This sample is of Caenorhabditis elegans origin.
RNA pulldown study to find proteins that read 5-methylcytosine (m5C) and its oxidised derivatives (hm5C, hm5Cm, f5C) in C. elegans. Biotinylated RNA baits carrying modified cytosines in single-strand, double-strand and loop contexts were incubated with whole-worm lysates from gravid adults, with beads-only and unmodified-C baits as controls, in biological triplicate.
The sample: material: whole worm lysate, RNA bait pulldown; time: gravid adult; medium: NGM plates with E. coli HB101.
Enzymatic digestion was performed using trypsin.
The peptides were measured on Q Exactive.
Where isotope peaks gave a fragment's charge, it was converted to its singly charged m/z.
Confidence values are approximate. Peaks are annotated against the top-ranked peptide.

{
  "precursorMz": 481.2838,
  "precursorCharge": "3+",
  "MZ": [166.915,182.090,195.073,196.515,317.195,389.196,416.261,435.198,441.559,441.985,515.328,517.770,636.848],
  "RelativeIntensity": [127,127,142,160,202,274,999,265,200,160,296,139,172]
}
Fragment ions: y3 +AAR 317.20, y4 +V 416.26, y5 +V 515.33
Candidate: VTQVLSDALVVAAR (tentative, 60%); or none of these (tentative, 40%)
Precursor neutral mass: 1440.830 Da